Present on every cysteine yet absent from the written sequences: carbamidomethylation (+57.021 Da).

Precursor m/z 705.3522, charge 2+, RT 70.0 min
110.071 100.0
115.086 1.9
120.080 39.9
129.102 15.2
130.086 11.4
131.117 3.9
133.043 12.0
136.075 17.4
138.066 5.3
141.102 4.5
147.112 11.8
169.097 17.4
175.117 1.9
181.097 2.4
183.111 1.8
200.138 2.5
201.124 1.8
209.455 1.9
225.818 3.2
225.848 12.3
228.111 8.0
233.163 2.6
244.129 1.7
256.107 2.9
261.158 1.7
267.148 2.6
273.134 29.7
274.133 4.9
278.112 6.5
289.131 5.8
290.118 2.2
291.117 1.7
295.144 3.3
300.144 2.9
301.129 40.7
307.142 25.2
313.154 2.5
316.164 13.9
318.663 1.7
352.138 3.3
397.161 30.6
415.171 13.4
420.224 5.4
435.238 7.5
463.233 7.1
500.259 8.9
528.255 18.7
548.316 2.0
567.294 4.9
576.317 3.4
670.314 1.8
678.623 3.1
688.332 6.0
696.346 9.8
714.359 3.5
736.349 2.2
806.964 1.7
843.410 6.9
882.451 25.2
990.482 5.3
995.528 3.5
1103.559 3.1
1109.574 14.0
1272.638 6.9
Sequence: HYNIPAFFLCK [0.99]
Mods: only the fixed ones; Formula: C68H96N16O15S; Theoretical neutral mass: 1408.6962 Da; Error: -4.5 ppm; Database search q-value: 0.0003; Protein: Actin-like protein 6A (ACTL6A, O96019); Observed mass: 1408.690 Da
Matched peaks:
- 110.071: immonium H
- 301.129: b2+
- 120.080: immonium F
- 397.161: b3-H2O+
- 273.134: a2+
- 307.142: y2+
- 882.451: y7+
- 528.255: b4+
- 169.097: internal PA
- 136.075: immonium Y
- 129.102: y1-H2O+
- 1109.574: y9+
- 316.164: internal PAF
- 415.171: b3+
- 133.043: immonium C(cam)
- 147.112: y1+
- 130.086: y1-NH3+
- 696.346: b6+
- 500.259: a4+
- 463.233: internal PAFF
- 843.410: b7+
- 1272.638: y10+
- 278.112: internal YN
- 289.131: y2-H2O+
- 420.224: y3+
- 990.482: b8+
- 567.294: y4+
- 141.102: internal PA-CO
- 995.528: y8+
- 714.359: y5+
- 576.317: internal PAFFL
- 295.144: internal FF
- 1103.559: b9+
- 267.148: internal FF-CO
- 233.163: internal FL-CO
- 313.154: b5++
- 736.349: internal PAFFLC
- 290.118: y2-NH3+
- 261.158: internal FL

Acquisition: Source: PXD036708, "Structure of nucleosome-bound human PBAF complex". The material is from Homo sapiens. Sample details: strain: Expi293F; material: purified recombinant PBAF complex bound to acetylated nucleosome; treatment: DSS cross-linking with ADP-BeF3. The digesting enzyme was trypsin. Tandem mass spectra were obtained on Q Exactive by means of HCD fragmentation.